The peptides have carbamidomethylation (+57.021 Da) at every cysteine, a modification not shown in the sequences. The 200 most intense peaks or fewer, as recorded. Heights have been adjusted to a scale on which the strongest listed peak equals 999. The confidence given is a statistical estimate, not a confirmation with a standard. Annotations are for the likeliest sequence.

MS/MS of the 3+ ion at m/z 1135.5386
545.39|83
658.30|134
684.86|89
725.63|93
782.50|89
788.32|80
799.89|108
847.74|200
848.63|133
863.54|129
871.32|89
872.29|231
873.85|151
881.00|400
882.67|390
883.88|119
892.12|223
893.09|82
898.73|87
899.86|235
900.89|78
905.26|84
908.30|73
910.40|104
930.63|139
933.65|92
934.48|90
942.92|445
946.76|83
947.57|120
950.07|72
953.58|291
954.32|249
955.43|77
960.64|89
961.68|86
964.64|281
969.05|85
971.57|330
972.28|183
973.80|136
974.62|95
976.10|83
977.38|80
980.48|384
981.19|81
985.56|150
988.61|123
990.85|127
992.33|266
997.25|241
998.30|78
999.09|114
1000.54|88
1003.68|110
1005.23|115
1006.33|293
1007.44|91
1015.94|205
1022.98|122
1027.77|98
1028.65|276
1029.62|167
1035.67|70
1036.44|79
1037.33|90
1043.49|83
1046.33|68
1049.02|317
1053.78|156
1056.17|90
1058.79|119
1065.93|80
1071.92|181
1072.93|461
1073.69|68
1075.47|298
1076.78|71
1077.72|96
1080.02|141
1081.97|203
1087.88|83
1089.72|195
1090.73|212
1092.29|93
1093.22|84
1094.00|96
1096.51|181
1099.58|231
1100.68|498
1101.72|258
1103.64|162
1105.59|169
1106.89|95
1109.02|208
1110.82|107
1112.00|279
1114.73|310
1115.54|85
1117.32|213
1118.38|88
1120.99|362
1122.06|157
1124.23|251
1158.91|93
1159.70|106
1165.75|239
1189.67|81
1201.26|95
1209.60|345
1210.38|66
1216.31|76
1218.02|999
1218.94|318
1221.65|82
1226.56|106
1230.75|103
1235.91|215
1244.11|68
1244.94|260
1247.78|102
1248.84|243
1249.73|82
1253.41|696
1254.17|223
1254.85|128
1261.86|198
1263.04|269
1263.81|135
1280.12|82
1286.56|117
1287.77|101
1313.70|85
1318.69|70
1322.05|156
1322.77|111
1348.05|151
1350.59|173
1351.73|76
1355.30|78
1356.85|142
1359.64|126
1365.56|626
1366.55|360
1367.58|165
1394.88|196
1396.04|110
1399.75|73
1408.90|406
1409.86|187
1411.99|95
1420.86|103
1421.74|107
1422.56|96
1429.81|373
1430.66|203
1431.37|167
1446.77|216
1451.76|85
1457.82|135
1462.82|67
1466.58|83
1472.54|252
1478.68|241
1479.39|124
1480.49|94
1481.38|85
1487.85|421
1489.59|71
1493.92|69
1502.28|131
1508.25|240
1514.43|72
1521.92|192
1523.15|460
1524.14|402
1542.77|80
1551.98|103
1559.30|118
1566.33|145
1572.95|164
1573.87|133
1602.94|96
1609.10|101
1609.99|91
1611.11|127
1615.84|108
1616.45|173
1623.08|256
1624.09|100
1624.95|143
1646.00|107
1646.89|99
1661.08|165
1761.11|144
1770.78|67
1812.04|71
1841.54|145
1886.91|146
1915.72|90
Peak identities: 545.39: y5; 1089.72: y9; 1408.90: y12 +FGD; 1521.92: y13 +L; 980.48: y17++; 1218.02: y21++; 1253.41: y22++ +A; 1365.56: y24++ +SH; 1429.81: y25++ +E; 1523.15: y27++ +AD; 892.12: b16++; 999.09: b18++ +TL; 1072.93: b19++ +F; 1286.56: b23++; 1559.30: b28++; 1615.84: b29++ +L; 1035.67: y18-H2O++; 1244.11: y22-H2O++; 971.57: b9 or y17-H2O++; 1409.86: y12 isotope
Suggested sequence: TCVADESHAGCEKSLHTLFGDE(me)LCKVASLR
Reliability: 30%
Alternatives: TCVADESHAGCEKSLHTLFGD(me)ELCKVASLR [30%]; TCVADESHAGCEKSLHTLFGDELCK(me)VASLR [25%]
Positional isomers that this scan does not fully resolve.
Source protein: Albumin (ALB, P02769)
Residues: 76-105
Protein's organism: Bos taurus
Measured neutral mass: 3403.594 Da

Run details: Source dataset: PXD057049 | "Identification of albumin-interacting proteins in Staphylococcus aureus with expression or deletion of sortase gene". Source organism: Staphylococcus aureus. Experimental condition: genotype: srtA deletion; treatment: albumin bait; extract: albumin pull-down. Digest: trypsin. Instrument: LTQ Orbitrap Elite; fragmentation: CID. The fragment scans are low resolution (about ±0.5 m/z).